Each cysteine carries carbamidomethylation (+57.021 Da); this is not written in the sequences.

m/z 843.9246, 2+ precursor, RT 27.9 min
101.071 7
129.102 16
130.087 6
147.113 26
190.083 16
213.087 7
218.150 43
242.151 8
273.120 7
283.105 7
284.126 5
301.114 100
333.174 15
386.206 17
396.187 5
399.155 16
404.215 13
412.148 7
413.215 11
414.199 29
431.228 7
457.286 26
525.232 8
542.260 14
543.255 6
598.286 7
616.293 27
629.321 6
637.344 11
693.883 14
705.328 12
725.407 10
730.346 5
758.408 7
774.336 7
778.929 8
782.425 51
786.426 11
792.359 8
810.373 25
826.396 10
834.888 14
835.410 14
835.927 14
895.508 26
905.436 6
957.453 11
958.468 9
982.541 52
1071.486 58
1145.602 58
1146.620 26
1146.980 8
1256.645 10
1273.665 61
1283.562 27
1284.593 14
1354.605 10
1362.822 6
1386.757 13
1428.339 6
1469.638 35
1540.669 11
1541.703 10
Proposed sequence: N(deam)GQIQYSIGGPNPGRK
Conf.: fairly high
Not ruled out: none in contention
PTMs: deamidation on N1
Chemical formula: C72H115N23O24
Theoretical neutral mass: 1685.8485 Da
Mass error: -8.2 ppm
Intensity explained: 56%
Bonds covered: 10 of 15
Species: Homo sapiens
Observed mass: 1685.835 Da
Order not fixed by the main ion series: G2-Q3, G10-N12, P13-R15
Peak labels: y1 = 147.113 | y4 = 457.286 | y7 = 725.407 | y8 = 782.425 | y9 = 895.508 | y10 = 982.541 | y11 = 1145.602 | y12 = 1273.665 | y12^2 = 637.344 | y13 = 1386.757 | y13^2 = 693.883 | y15^2 = 786.426 | b3 = 301.114 | b4 = 414.199 | b5 = 542.260 | b6 = 705.328 | b7 = 792.359 | b8 = 905.436 | y1-18 = 129.102 | y1-17 = 130.087 | y12-17 = 1256.645 | b3-18 = 283.105 | b4-18 = 396.187 | b5-17 = 525.232 | b7-18 = 774.336 | a3 = 273.120 | a4 = 386.206 | parent-17^2 = 835.410 | int. QI = 242.151 | imm Q = 101.071

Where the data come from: Organism of origin: Homo sapiens. Peptides were generated by digestion with trypsin. For these spectra the fragmentation method was HCD.